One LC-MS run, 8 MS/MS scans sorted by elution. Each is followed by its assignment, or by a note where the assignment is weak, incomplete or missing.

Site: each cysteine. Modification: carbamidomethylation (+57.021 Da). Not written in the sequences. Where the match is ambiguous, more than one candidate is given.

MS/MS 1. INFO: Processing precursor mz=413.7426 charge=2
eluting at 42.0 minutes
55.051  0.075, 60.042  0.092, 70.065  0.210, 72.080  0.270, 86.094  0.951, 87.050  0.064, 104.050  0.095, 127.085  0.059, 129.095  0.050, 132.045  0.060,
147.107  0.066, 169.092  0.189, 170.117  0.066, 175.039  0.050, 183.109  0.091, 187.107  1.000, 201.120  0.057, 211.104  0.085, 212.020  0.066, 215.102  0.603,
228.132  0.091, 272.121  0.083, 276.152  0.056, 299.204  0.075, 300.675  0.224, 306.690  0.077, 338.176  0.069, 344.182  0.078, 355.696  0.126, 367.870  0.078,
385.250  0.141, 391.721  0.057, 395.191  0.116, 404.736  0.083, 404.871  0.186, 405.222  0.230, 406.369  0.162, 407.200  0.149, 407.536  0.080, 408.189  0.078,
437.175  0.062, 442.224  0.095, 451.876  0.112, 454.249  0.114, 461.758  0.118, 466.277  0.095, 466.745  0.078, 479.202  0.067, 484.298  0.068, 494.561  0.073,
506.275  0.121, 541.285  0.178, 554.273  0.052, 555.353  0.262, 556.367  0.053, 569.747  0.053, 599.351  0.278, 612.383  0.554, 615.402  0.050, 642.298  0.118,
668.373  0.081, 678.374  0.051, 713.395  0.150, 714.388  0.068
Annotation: no assignments
Hits: no peptide assigned
Neutral mass: 825.471 Da

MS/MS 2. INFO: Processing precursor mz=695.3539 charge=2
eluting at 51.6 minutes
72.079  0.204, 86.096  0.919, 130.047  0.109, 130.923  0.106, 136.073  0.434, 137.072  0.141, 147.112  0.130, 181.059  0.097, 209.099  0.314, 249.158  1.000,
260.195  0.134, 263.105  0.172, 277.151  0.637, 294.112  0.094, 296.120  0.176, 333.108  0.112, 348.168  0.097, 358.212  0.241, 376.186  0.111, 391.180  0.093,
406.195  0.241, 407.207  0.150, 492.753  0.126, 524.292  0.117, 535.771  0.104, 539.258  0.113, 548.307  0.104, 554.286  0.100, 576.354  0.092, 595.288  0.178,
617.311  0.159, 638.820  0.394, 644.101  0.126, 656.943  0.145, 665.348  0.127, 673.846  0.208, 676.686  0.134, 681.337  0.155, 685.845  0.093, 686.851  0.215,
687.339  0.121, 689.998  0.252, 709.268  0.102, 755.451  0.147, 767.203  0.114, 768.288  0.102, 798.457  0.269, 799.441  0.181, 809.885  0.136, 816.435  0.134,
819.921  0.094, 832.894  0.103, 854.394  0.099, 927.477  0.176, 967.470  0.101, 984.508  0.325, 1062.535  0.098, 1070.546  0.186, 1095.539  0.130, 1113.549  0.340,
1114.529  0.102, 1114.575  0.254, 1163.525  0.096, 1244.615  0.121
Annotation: y1 +K at 147.112 | y2 +I at 260.195 | y6 at 798.457 | y7 +E at 927.477 | y8 +G at 984.508 | y8^2 at 492.753 | y9 +E at 1113.549 | y10^2 +Y at 638.820 | b2 +IY at 277.151 | b3 +E at 406.195 | b8 at 967.470 | y9-H2O at 1095.539 | a2 at 249.158 | prec-NH3^2 at 686.851 | GFK(+43.01)Y internal at 539.258 | imm(L/I) at 86.096 | imm(Y) at 136.073
Hits:
  IYEGEGFK(+43.01)YIK	likely
Neutral mass: 1388.693 Da

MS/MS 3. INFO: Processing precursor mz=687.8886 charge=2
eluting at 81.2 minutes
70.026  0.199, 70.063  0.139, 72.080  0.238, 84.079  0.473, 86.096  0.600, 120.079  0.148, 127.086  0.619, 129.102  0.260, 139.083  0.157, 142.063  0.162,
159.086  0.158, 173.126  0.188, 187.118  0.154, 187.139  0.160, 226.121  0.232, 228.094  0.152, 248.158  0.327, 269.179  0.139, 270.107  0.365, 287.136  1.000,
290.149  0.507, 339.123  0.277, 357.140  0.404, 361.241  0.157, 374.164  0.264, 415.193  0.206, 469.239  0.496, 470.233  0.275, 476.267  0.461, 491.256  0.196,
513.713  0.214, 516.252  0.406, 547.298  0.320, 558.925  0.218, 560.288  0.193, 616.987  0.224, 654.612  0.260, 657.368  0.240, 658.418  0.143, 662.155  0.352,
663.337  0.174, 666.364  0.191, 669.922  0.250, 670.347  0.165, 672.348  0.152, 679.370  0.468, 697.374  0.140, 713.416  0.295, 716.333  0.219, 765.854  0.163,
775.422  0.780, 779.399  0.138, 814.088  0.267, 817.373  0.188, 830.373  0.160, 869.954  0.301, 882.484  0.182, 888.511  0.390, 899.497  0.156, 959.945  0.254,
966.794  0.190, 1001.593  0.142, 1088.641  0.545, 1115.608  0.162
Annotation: y2 +TK at 248.158 | y3 +L at 361.241 | y4 +D at 476.267 | y6 +LW at 775.422 | y7 +I at 888.511 | y8 +I at 1001.593 | y9 +S at 1088.641 | b2 +DK(+43.01) at 287.136 | b3 +S at 374.164 | b6 +IIL at 713.416 | b7 +W at 899.497 | y1-H2O at 129.102 | b2-NH3 at 270.107 | b3-NH3 at 357.140 | b4-H2O at 469.239 | prec-NH3^2 at 679.370 | LWD internal at 415.193 | imm(K-NH3) at 84.079 | imm(L/I) at 86.096
Hits:
  DK(+43.01)SIILWDLTK	very likely
Modified residues: carbamylation on K2 | Chemical formula: C63H103N15O19 | Neutral mass: 1373.763 Da

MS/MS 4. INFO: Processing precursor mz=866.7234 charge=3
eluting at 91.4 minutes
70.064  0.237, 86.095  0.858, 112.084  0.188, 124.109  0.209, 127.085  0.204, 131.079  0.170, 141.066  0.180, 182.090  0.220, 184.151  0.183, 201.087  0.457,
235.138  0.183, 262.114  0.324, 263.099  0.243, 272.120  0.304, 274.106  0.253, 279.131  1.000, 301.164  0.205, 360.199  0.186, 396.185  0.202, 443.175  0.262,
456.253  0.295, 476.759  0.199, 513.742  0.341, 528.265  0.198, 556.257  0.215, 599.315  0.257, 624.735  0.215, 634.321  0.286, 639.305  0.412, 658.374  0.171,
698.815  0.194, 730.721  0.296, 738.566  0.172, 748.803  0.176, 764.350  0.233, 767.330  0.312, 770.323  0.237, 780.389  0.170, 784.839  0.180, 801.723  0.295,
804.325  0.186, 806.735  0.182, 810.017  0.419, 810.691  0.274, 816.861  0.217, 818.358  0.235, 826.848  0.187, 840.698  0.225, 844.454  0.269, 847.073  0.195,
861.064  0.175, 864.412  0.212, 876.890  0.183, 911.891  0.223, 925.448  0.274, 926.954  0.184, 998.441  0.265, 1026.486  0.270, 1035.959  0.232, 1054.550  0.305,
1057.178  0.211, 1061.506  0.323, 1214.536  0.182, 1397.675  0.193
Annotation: no assignments
Hits: unknown
Neutral mass: 2597.148 Da

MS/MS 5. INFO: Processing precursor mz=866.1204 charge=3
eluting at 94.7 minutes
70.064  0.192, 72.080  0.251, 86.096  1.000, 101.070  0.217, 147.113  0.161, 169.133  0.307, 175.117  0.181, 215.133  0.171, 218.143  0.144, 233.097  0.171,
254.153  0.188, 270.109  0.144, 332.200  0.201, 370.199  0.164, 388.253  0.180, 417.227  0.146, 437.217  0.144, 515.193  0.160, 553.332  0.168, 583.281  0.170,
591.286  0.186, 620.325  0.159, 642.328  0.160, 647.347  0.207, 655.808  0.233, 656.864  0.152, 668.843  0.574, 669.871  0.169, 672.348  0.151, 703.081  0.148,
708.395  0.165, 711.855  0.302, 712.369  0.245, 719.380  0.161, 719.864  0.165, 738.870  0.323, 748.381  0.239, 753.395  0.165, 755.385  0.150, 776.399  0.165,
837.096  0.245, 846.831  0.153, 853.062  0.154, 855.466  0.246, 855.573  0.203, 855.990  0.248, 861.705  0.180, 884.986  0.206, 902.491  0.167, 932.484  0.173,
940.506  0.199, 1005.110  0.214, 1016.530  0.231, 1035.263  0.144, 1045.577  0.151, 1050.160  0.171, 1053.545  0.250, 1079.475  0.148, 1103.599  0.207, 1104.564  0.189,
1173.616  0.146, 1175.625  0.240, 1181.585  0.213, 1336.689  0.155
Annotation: y1 +K at 147.113 | y4 +GLA at 388.253 | y6 +MQ at 647.347 | y9 +DAV at 932.484 | y10 +L at 1045.577 | y12 +AG at 1173.616 | b7 at 753.395 | b11 at 1181.585 | b11^2 at 591.286 | b13^2 +LQ at 711.855 | b21^2 at 1104.564 | b14-NH3^2 at 738.870 | imm(V) at 72.080 | imm(L/I) at 86.096 | imm(Q) at 101.070
Hits:
  ISSLQSHEAVELQAGLDAVMQGLAK at M+1	toss-up
Neutral mass: 2595.339 Da (M+1 peak)

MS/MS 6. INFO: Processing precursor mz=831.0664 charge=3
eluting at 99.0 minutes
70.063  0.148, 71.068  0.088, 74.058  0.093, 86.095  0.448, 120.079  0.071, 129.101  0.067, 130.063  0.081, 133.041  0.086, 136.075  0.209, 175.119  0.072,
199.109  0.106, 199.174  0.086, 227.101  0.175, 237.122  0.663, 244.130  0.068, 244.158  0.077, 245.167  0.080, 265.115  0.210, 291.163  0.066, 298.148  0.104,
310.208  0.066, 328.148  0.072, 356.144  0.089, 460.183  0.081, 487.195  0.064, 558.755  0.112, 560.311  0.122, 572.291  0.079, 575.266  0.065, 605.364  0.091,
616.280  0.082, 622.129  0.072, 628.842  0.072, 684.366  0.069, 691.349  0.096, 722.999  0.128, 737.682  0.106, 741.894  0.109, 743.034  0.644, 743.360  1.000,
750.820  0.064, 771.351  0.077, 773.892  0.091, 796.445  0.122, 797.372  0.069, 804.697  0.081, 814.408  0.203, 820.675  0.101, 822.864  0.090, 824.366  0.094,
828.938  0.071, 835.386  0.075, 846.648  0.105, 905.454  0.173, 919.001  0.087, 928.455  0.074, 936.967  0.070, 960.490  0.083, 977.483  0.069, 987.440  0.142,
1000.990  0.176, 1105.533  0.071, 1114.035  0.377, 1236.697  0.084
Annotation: y1 +R at 175.119 | y5 at 560.311 | y6 +M at 691.349 | y15^2 at 814.408 | y18^2 +EMI at 1000.990 | y20^2 +PE at 1114.035 | b2 +TY at 265.115 | y20-NH3^2 at 1105.533 | a2 at 237.122 | PEE internal at 356.144 | imm(P) at 70.063 | imm(T) at 74.058 | imm(L/I) at 86.095 | imm(Y) at 136.075
Hits:
  TYPEEMIQTGISTIDVMNSIAR with a sodium ion in place of a proton (+21.982 Da) (unlocalised)	long shot
Neutral mass: 2490.177 Da

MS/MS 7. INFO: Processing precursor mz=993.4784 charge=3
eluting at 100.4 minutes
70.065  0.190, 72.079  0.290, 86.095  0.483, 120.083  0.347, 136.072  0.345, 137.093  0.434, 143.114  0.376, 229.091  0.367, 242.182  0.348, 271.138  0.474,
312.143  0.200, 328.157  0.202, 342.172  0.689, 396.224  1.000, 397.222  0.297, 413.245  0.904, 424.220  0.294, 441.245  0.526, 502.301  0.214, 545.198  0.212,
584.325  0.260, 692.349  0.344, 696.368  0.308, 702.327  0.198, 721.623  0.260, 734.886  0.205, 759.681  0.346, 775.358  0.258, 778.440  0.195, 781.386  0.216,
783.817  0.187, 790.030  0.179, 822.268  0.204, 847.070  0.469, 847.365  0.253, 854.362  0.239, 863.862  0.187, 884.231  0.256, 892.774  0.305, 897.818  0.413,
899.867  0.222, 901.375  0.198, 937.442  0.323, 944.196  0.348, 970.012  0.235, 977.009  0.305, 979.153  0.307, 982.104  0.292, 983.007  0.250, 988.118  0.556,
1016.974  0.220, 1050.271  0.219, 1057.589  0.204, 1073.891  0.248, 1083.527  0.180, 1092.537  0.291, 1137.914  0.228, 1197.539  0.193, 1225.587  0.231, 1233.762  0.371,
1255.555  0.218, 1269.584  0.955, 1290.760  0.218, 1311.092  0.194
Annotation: no assignments
Hits: no confident match
Neutral mass: 2977.413 Da

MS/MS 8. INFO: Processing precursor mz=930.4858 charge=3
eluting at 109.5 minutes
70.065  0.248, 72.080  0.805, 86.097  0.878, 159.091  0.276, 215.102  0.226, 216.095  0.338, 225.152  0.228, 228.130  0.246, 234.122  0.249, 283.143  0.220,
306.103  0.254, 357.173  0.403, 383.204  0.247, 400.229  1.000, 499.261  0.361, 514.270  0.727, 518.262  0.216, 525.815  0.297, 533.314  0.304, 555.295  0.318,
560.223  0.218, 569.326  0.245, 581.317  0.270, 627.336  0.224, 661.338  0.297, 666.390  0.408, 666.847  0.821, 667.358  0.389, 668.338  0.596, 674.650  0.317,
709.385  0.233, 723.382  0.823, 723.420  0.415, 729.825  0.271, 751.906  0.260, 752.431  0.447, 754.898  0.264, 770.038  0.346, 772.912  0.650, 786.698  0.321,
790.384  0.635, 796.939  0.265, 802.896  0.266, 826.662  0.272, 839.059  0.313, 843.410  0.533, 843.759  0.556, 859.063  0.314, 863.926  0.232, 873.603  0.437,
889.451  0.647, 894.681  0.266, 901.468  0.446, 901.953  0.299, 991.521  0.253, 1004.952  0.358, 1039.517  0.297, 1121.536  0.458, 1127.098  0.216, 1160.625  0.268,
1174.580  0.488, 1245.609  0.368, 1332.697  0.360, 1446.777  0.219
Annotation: no assignments
Hits: none found
Neutral mass: 2788.436 Da

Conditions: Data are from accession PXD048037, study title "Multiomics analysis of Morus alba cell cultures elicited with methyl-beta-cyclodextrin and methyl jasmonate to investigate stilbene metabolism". The sample was sourced from Morus alba. Experimental condition: material: suspension culture cells; extract: total protein, phenol extraction, tryptic digest. The digestion used trypsin. Peptides were fragmented with CID and the spectra were recorded on 6550 iFunnel Q-TOF LC/MS.